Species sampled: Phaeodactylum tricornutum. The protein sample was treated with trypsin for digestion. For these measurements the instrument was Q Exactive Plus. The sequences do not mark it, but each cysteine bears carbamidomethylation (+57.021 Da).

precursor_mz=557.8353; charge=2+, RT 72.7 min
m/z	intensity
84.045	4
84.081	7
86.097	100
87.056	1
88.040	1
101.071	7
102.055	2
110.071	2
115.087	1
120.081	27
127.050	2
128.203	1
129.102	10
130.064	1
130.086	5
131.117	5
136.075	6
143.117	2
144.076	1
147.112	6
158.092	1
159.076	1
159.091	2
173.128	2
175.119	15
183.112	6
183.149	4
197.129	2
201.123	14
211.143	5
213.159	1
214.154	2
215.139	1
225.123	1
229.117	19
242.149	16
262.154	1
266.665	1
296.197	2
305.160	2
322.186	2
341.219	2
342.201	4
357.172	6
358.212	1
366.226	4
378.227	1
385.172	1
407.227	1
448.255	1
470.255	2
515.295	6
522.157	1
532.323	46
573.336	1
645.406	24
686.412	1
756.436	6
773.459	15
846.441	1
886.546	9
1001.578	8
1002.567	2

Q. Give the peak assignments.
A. 175.119 (y1 +R) | 322.186 (y2 +F) | 532.323 (y4 +PL) | 266.665 (y4^2+) | 645.406 (y5 +L) | 773.459 (y6 +Q) | 886.546 (y7 +L) | 1001.578 (y8 +D) | 229.117 (b2 +LD) | 342.201 (b3 +L) | 470.255 (b4 +Q) | 158.092 (y1-NH3) | 305.160 (y2-NH3) | 515.295 (y4-NH3) | 756.436 (y6-NH3) | 201.123 (a2) | 183.149 (int(LP-CO)) | 211.143 (int(LP)) | 214.154 (int(LQ-CO)) | 242.149 (int(LQ)) | 358.212 (int(PLF)) | 84.045 (immonium Q-NH3) | 86.097 (immonium L/I) | 88.040 (immonium D) | 101.071 (immonium Q) | 120.081 (immonium F)

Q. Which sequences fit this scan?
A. LDLQLPLFR
Certainty: secure, 99%